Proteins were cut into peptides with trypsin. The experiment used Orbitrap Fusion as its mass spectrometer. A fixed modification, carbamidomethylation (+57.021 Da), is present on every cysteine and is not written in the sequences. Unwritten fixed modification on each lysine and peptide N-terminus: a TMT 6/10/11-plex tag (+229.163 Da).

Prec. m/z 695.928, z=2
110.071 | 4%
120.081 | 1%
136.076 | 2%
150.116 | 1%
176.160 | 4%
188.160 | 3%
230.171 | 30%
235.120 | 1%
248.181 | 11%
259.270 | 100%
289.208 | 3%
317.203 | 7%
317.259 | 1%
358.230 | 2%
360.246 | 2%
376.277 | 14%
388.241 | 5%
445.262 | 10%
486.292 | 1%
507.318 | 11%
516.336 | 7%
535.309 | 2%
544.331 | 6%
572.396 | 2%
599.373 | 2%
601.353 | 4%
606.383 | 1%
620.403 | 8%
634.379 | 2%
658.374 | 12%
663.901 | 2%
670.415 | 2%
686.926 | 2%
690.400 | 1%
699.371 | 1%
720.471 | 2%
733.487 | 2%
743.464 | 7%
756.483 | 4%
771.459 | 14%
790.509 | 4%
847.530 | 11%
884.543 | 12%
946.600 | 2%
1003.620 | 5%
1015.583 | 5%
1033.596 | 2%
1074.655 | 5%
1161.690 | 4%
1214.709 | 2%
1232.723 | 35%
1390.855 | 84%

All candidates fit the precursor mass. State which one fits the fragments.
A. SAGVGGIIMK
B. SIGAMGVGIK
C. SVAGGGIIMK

Choice A (SAGVGGIIMK).

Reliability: near certain, 99%
Fragment annotation:
prec	1390.855
cleaved tag	230.171
y1	376.277
b7	771.459
b6	658.374
b8	884.543
y6	847.530
y2	507.318
b3	445.262
y3	620.403
b1	317.203
a4	516.336
a7	743.464
b4	544.331
y8	1003.620
b2	388.241
y9	1074.655
b9	1015.583
y5	790.509
b5	601.353
a1	289.208
y4	733.487
a2	360.246
y7	946.600
prec-H2O++	686.926